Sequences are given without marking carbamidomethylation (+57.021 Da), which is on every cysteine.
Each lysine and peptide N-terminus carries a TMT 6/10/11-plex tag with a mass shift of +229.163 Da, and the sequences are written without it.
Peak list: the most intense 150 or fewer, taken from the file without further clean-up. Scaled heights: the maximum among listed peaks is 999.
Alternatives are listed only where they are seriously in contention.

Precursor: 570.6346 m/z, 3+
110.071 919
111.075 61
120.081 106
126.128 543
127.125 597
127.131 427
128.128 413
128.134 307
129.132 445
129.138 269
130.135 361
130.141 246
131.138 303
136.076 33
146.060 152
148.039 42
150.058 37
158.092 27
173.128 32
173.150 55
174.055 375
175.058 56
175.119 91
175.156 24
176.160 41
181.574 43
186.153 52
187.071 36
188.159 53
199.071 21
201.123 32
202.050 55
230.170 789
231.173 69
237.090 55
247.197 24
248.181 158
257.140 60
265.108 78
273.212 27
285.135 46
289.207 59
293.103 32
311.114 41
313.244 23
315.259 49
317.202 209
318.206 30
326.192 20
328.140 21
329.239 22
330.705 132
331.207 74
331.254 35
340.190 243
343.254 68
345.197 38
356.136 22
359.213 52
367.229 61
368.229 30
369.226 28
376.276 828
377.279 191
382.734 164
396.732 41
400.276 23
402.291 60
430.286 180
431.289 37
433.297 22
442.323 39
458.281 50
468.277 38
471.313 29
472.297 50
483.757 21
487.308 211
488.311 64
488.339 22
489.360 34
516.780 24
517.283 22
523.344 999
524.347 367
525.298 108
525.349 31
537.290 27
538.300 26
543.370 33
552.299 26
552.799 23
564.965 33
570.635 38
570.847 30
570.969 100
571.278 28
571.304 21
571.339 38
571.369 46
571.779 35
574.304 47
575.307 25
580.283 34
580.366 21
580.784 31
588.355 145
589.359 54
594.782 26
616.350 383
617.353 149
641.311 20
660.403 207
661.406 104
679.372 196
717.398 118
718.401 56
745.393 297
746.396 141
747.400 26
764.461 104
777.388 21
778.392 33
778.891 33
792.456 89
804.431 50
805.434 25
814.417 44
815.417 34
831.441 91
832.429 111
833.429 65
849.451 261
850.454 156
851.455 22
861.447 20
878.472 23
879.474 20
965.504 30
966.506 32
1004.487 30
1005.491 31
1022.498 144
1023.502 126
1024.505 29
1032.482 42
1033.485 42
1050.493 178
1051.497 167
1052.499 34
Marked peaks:
mz,ion
110.07,imm(H)
111.08,imm(H) 13C
120.08,imm(F)
126.13,tag reporter
127.13,tag reporter
127.13,tag reporter
128.13,tag reporter
128.13,tag reporter
129.13,tag reporter
129.14,tag reporter
130.14,tag reporter
130.14,tag reporter
131.14,tag reporter
187.07,int(GE)
230.17,cleaved tag
231.17,cleaved tag 13C
257.14,int(HF-CO)
285.14,int(HF)
289.21,a1
317.20,b1
318.21,b1 13C
328.14,int(W[Dioxidation]H-CO)
330.71,y3++
331.21,y3++ 13C
356.14,int(W[Dioxidation]H)
376.28,y1
377.28,y1 13C
402.29,a2
430.29,b2
431.29,b2 13C
487.31,b3
488.31,b3 13C
523.34,y2
524.35,y2 13C
525.35,y2 13C2
564.97,parent-NH3+++
570.64,parent+++
588.36,a4
589.36,a4 13C
616.35,b4
617.35,b4 13C
660.40,y3
661.41,y3 13C
717.40,a5
718.40,a5 13C
745.39,b5
746.40,b5 13C
747.40,b5 13C2
804.43,a6
805.43,a6 13C
814.42,b6-H2O
815.42,b6-H2O 13C
832.43,b6
833.43,b6 13C
861.45,y4-NH3
878.47,y4
879.47,y4 13C
965.50,y5
966.51,y5 13C
1022.50,a7
1023.50,a7 13C
1024.51,a7 13C2
1032.48,b7-H2O
1033.49,b7-H2O 13C
1050.49,b7
1051.50,b7 13C
1052.50,b7 13C2
Peptide: SLGEESW[Dioxidation]HFK
Confidence: 90%
Mods: dioxidation on W7
Chemical formula: C72[13C]8H118N16[15N]2O23
Intensity explained: 73%
Backbone bonds with an ion: 9 of 9
Species: Mus musculus

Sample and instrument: In terms of species, the sample is from Mus musculus. The sample: strain: C57BL/6J background; material: hippocampus; time: postnatal day 20; extract: total proteome (phospho-enrichment flow-through), high-pH reversed-phase fraction; tmt mix: 5 control and 5 Ndr1/2 double knockout hippocampi; fraction: high-pH fraction 4. Proteolytic enzyme: trypsin. The fragmentation method was HCD, and the measurements were made on Orbitrap Eclipse.